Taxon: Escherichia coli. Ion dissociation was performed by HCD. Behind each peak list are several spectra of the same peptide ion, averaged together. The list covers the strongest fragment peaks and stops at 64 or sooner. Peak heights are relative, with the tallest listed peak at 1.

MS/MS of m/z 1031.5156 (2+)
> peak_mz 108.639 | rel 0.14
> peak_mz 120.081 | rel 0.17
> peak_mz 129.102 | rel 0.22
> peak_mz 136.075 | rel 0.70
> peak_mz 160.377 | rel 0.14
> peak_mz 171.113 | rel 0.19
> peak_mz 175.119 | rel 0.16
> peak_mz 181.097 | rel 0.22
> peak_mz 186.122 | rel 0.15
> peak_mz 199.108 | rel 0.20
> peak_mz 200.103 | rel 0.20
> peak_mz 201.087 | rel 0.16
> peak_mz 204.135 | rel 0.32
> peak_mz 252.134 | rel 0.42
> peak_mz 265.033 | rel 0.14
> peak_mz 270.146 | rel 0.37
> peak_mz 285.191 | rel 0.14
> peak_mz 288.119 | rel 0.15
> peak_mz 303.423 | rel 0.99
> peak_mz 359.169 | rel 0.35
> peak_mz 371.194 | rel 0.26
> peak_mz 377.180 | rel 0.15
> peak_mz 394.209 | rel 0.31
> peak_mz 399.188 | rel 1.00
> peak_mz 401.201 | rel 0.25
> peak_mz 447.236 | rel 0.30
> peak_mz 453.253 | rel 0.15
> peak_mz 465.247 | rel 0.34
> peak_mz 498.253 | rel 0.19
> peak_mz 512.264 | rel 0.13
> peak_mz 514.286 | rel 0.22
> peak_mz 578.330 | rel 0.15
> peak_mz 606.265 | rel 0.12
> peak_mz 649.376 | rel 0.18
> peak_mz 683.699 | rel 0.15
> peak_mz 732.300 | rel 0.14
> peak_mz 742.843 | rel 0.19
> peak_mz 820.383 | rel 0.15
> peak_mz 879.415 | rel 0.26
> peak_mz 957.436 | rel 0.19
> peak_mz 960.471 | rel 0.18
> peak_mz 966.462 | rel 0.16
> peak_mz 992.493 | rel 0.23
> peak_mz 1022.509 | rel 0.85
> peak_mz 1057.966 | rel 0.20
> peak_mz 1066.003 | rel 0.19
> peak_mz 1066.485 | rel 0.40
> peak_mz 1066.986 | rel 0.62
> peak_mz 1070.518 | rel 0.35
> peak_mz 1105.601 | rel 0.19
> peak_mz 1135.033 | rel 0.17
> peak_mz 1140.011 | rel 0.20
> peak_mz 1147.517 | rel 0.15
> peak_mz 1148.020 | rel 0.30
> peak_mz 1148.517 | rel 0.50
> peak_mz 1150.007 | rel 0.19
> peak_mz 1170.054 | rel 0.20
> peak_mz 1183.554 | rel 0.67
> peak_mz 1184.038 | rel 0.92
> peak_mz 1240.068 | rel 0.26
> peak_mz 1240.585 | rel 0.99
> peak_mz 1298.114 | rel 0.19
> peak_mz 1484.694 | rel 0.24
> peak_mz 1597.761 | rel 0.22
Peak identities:
204.135  y2 +GK
394.209  y3 +W[Trp->Kynurenin]
465.247  y4 +A
578.330  y5 +I
649.376  y6 +A
879.415  y8 +DD
992.493  y9 +I
1105.601  y10 +L
960.471  y17^2+
200.103  b3 +AAG
820.383  b8
957.436  b9 +H
1070.518  b10 +L
1484.694  b14
742.843  b14^2+
1597.761  b15 +I
129.102  y1-H2O
186.122  y2-H2O
377.180  y3-NH3
447.236  y4-H2O
1022.509  parent-H2O^2+
371.194  DAIA internal
136.075  Imm-Y
Match: AAGLSQYEHLIDDAIAW[Trp->Kynurenin]GK - 99%
Chemical formula: C92H140N24O30
Calculated mass: 2061.0167 Da
Bond coverage: 11 of 18
Protein's organism: Escherichia coli
Residues the ladder does not order: L4-E8, G18-K19